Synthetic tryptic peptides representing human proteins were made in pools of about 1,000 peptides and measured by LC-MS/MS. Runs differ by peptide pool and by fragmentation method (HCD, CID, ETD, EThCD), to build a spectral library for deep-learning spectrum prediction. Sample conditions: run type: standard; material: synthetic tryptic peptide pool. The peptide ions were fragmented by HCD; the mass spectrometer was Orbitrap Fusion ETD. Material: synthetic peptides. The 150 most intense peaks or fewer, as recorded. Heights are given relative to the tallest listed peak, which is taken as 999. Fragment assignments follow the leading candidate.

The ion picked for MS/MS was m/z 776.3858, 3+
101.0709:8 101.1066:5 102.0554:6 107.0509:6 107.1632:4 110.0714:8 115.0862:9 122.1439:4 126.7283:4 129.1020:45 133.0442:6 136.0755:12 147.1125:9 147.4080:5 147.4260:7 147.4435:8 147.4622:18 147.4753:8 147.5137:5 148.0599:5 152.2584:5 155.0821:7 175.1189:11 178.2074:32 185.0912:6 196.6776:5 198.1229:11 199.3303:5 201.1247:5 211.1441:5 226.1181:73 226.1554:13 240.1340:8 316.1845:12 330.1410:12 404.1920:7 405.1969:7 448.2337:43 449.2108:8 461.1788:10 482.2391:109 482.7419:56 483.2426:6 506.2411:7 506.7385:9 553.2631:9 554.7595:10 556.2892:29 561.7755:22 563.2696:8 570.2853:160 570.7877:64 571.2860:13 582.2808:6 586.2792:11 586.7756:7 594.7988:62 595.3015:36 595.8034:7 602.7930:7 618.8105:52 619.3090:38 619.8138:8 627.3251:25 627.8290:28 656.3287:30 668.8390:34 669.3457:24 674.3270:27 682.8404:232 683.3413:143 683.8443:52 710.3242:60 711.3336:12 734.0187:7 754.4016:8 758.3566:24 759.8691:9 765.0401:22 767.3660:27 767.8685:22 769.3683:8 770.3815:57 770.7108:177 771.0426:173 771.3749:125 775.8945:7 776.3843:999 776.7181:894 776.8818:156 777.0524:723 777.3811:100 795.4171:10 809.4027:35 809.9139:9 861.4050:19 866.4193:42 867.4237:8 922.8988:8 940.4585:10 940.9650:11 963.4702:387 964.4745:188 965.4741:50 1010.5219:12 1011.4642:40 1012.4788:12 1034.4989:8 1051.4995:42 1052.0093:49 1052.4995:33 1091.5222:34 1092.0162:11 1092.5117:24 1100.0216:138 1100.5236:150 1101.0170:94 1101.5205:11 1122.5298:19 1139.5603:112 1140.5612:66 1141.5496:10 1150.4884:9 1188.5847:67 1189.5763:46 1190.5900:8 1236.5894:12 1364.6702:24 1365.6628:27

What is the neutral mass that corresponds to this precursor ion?
2326.136 Da, obtained as 3 × (m/z − 1.00728).

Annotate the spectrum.
- 175.1189: y1+ +R
- 448.2337: y3+ +C(cam)L
- 710.3242: y5+ +FD
- 809.4027: y6+ +V
- 405.1969: y6++
- 866.4193: y7+ +G
- 963.4702: y8+ +P
- 482.2391: y8++
- 1091.5222: y9+ +Q
- 1188.5847: y10+ +P
- 594.7988: y10++
- 1051.4995: y18++
- 1100.0216: y19++ +P
- 226.1554: b2+ +KP
- 656.3287: b5+ +C(cam)NR
- 1010.5219: b9+
- 1139.5603: b10+ +E
- 570.2853: b10++
- 618.8105: b11++ +P
- 1364.6702: b12+ +Q
- 682.8404: b12++
- 759.8691: b14++ +PG
- 940.4585: b17++ +VFD
- 586.2792: y10-NH3++
- 1122.5298: b10-NH3+
- 561.7755: b10-NH3++
- 674.3270: b12-NH3++
- 1011.4642: b18-H2O++
- 101.1066: a1+
- 770.3815: parent-H2O+++
- 770.7108: parent-NH3+++
- 776.3843: parent+++
- 155.0821: internal PG
- 185.0912: internal PS
- 198.1229: internal PQ-CO
- 226.1181: internal PQ
- 101.0709: imm Q
- 102.0554: imm E
- 133.0442: imm C(cam)
- 482.7419: y8++ 13C
- 483.2426: y8++ 13C2
- 570.7877: b10++ 13C
- 571.2860: b10++ 13C2
- 586.7756: y10-NH3++ 13C
- 595.3015: y10++ 13C
- 595.8034: y10++ 13C2
- 619.3090: b11++ 13C
- 619.8138: b11++ 13C2
- 683.3413: b12++ 13C
- 683.8443: b12++ 13C2
- 711.3336: y5+ 13C
- 771.0426: parent-NH3+++ 13C
- 771.3749: parent-NH3+++ 13C2
- 776.7181: parent+++ 13C
- 777.0524: parent+++ 13C2
- 777.3811: parent+++ 13C3
- 867.4237: y7+ 13C
- 940.9650: b17++ 13C
- 964.4745: y8+ 13C
- 965.4741: y8+ 13C2
- 1052.0093: y18++ 13C
- 1052.4995: y18++ 13C2
- 1092.5117: y9+ 13C
- 1100.5236: y19++ 13C
- 1101.0170: y19++ 13C2
- 1101.5205: y19++ 13C3
- 1140.5612: b10+ 13C
- 1141.5496: b10+ 13C2
- 1189.5763: y10+ 13C
- 1190.5900: y10+ 13C2
- 1365.6628: b12+ 13C

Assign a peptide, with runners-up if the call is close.
KPC(cam)NRPSGLEPQPGVFDC(cam)LR
Confidence: very strong, 99%

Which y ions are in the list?
y1, y3, y5, y6, y7, y8, y9, y10, y18 and y19.

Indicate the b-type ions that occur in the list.
b2, b5, b9, b10, b11, b12, b14 and b17.